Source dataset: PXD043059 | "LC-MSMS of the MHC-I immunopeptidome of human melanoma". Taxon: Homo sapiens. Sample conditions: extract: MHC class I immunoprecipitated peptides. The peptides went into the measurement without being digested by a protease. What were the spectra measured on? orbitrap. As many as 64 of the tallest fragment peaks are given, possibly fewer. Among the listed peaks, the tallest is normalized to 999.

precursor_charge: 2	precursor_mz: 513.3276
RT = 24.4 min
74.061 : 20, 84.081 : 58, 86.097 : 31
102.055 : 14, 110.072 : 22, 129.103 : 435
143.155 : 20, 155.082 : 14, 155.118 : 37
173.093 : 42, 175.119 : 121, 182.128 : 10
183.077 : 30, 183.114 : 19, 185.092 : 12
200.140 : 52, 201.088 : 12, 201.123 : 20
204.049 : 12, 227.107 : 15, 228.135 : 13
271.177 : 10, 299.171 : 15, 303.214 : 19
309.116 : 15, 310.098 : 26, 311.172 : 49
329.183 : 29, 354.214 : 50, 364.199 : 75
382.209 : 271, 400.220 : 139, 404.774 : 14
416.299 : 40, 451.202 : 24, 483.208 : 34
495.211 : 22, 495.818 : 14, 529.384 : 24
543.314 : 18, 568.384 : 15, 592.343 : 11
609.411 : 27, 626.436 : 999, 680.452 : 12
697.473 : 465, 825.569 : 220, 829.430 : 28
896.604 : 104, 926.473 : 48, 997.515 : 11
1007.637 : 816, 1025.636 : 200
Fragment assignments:
175.119: y1
303.214: y2
416.299: y3
529.384: y4
626.436: y5
697.473: y6
825.569: y7
896.604: y8
201.088: b2
329.183: b3
400.220: b4
609.411: y5-17
680.452: y6-17
404.774: y7-17^2
183.077: b2-18
311.172: b3-18
382.209: b4-18
592.343: b6-18
102.055: a1
173.093: a2
200.140: internal AK
271.177: internal AKA
84.081: Imm-K-17
86.097: Imm-L/I
Rank 1: EAKAPILKR
Probability: 99%
Elemental formula: C46H84N14O12 | Calculated monoisotopic mass: 1024.6393 Da | Intensity explained: 58% | Bonds covered: 8 of 8 | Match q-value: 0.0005 | From protein: Nucleoprotein TPR (TPR, P12270) | Location: 431-439 | Neutral mass: 1024.641 Da | Order not fixed by the main ion series: none